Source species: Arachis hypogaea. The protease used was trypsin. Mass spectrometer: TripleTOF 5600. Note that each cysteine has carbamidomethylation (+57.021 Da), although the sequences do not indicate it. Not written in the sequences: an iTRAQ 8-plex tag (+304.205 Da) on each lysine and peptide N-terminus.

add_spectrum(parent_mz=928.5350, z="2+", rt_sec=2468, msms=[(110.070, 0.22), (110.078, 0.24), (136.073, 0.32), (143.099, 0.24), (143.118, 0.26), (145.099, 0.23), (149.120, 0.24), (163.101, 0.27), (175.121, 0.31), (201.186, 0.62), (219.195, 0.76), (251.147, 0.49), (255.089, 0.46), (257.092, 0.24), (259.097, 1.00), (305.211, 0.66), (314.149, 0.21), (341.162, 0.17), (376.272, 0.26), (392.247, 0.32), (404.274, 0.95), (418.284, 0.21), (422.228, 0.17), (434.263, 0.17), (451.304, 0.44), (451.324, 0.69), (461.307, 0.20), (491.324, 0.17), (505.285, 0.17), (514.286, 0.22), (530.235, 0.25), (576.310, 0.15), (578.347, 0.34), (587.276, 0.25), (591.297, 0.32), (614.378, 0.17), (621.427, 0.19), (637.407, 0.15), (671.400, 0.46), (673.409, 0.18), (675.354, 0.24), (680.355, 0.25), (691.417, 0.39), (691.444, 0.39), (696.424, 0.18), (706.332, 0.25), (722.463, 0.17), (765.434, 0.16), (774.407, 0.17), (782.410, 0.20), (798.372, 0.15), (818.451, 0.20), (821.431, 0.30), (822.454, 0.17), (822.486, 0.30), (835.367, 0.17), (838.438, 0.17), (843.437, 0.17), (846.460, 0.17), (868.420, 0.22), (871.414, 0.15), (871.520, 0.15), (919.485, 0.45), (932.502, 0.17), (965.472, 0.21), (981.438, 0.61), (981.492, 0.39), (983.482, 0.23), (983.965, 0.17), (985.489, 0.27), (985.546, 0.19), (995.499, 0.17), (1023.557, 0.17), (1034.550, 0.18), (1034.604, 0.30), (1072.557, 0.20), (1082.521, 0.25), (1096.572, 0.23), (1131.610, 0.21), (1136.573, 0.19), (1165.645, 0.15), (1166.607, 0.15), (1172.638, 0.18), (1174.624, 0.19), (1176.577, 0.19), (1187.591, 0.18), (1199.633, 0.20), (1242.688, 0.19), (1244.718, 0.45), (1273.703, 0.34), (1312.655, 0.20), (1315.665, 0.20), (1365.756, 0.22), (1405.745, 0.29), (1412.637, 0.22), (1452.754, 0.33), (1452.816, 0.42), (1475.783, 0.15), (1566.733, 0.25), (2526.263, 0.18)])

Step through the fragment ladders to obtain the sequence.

A neutral mass of 1855.055 Da follows from the precursor at m/z 928.5350 with charge 2+.

y series, C-terminal end first, starting from the mass of water plus a proton (19.018):
y1 451.324: +432.306 = K(+304.21)
y2 614.378: +163.054 = Y
y3 671.400: +57.022 = G
y5 871.520: +200.120 = perhaps L/I + S, or T + V (order unknown)
y 1365.756: +494.236 = an open gap
Last y ion to MH+: 490.31 = perhaps S + V, after taking off the terminal +304.21 (order unknown)

Reading from the N-terminal end, the b series starts at a proton (1.007):
b1 404.274: +403.267 = V with the terminal +304.21
b3 578.347: +174.073 = tentatively S + S
b4 691.417: +113.070 = L/I
b5 822.454: +131.037 = M
b7 1072.557: +250.103 = perhaps S + Y (order unknown)
b 1405.745: +333.188 = an open gap
MH+ - H2O - last b ion: 432.31 = K(+304.21)

b 404.274 plus y 1365.756 differs from the neutral mass plus two protons by 87.04 = S
b 578.347 plus y 1365.756 differs from the neutral mass plus two protons by 87.03 = S
b 822.454 plus y 871.520 differs from the neutral mass plus two protons by 163.10 = Y
b 1072.557 plus y 871.520 differs from the neutral mass plus two protons by 87.01 = S
b 1072.557 plus y 671.400 differs from the neutral mass plus two protons by 113.11 = L/I

Match: VSSLMYSLGYK, calculated mass 1855.037 Da. These steps cannot tell L from I.

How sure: 99%
Peak assignments: 136.073 [immonium Y] | 305.211 [intact tag] | 404.274 [b1] | 451.324 [y1] | 578.347 [b3] | 614.378 [y2] | 671.400 [y3] | 673.409 [b4-18] | 691.417 [b4] | 822.454 [b5] | 871.520 [y5] | 985.546 [b6] | 1072.557 [b7] | 1165.645 [y7] | 1242.688 [b9] | 1365.756 [y9] | 1405.745 [b10] | 1452.754 [y10]